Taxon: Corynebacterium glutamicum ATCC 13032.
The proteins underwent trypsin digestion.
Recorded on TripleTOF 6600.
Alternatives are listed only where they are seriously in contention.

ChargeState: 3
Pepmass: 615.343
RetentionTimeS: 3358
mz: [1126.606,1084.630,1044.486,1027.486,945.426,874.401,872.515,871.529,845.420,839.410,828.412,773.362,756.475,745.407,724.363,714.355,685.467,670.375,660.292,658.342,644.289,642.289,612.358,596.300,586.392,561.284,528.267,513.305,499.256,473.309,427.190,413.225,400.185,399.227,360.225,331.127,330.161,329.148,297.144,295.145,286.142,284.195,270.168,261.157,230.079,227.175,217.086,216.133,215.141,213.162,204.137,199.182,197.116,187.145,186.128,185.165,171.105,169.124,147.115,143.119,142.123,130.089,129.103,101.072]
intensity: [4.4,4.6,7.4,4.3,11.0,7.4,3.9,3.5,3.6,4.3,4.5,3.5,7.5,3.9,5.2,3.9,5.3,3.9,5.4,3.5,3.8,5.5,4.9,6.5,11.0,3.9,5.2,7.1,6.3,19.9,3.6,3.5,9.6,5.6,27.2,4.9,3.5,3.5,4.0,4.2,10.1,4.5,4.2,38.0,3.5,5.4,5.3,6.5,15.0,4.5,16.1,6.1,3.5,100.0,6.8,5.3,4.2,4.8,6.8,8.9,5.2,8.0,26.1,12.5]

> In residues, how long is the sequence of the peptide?
Number of residues: 18.

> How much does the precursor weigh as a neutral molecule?
1843.007 Da, where the mass equals 3 times (m/z − 1.00728).

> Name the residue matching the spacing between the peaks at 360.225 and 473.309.
The spacing comes out at 113.084. That corresponds to leucine or isoleucine (L/I), residue mass 113.084.

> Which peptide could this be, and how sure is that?
TLTDNSKNVDAVILVGGK 99%

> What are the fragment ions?
129.103 y1-H2O | 130.089 y1-NH3 | 147.115 y1 | 185.165 internal VI-CO | 187.145 a2 | 199.182 internal IL-CO | 204.137 y2 | 213.162 internal VI | 215.141 b2 | 216.133 internal SK | 227.175 internal IL | 230.079 internal DN | 261.157 y3 | 286.142 internal VDA | 329.148 internal NVD | 331.127 internal TDN | 360.225 y4 | 399.227 internal DAVI | 400.185 internal NVDA | 473.309 y5 | 586.392 y6 | 685.467 y7 | 871.529 y9 | 1084.630 y11

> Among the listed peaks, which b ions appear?
b2.

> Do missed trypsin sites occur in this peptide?
Total missed: 1 (after K7).